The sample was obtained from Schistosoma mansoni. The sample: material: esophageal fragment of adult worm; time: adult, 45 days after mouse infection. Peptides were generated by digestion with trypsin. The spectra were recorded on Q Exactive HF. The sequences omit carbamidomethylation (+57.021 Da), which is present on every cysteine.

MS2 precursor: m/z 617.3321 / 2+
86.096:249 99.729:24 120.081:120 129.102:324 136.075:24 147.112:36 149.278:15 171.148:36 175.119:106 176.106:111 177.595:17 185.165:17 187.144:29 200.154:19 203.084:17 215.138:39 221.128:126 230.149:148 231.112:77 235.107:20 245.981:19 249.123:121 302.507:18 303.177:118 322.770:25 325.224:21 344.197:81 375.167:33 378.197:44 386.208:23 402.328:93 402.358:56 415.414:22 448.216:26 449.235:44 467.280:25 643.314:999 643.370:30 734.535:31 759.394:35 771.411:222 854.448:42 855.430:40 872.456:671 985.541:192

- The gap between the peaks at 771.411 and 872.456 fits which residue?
  The spacing of 101.045 matches threonine (T), whose residue mass is 101.048.

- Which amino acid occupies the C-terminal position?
  R, that is, arginine.

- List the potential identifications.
  FTITKPNEQR [almost certain]

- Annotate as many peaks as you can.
    86.096 immonium L/I
  120.081 immonium F
  175.119 y_1
  187.144 internal-TI-CO
  215.138 internal-TI
  221.128 a_2
  230.149 internal-TK
  231.112 b_2-H2O
  249.123 b_2
  303.177 y_2
  344.197 b_3-H2O
  386.208 y_6²⁺
  643.314 y_5
  771.411 y_6
  854.448 y_7-H2O
  855.430 y_7-NH3
  872.456 y_7
  985.541 y_8

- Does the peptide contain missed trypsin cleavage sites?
  Missed sites: 0.

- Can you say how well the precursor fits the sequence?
  Calculation gives m/z 617.3329, hence an error of -1.4 ppm.

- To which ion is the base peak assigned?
  You are looking at y_5 at m/z 643.314, which corresponds to the last 5 residues (PNEQR), charge 1+.

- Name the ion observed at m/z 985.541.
  The identity of the m/z 985.541 peak is y_8: the last 8 residues (ITKPNEQR), charge 1+.